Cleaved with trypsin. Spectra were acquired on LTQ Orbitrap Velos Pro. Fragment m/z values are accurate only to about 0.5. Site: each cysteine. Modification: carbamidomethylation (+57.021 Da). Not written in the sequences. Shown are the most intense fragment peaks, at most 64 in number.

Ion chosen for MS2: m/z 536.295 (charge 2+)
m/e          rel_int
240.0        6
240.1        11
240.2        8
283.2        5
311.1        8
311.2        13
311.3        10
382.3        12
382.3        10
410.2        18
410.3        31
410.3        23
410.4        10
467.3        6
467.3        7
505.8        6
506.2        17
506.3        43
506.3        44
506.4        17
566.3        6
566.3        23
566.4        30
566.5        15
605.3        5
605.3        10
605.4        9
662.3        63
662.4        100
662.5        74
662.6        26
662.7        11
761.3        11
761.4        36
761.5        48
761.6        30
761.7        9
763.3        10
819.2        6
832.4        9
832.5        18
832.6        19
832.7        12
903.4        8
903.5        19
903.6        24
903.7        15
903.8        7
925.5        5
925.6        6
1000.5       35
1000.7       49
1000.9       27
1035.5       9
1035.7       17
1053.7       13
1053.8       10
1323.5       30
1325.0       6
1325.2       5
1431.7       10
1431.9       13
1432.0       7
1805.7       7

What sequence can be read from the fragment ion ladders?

The precursor m/z of 536.295 at charge 2+ translates to a neutral mass of 1070.575 Da.

y series, C-terminal end first, starting from the mass of water plus a proton (19.018):
y? 506.3: +487.3 = a gap, left open
y? 605.3: +99.0 = V
y? 662.4: +57.1 = G
y? 761.5: +99.1 = V
y? 832.6: +71.1 = A
y? 903.6: +71.0 = A
y? 1000.7: +97.1 = P
Gap from the last y ion to MH+: 70.9 = A

From a start of one proton (1.007), the b ions read from the N-terminal end:
b? 240.1: +239.1 = a gap, left open
b? 311.2: +71.1 = A
b? 410.3: +99.1 = V
b? 467.3: +57.0 = G
b? 566.4: +99.1 = V
b? 925.6: +359.2 = a gap, left open
Going from the last b ion to the whole peptide (MH+ minus water): 128.0 = K/Q

Result: APAAVGV[359.2](K/Q), incomplete where a mass is shown.

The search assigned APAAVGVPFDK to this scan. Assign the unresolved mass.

PFD weighs 359.148, for the gap of 359.2.
Calculated mass 1070.576 Da; observed 1070.575 Da.

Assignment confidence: 99%
Marked peaks: 506.3 y4 | 605.3 y5 | 662.4 y6 | 761.5 y7 | 832.6 y8 | 903.6 y9 | 1000.7 y10 | 240.1 b3 | 311.2 b4 | 410.3 b5 | 467.3 b6 | 566.4 b7 | 925.6 b10 | 283.2 a4 | 382.3 a5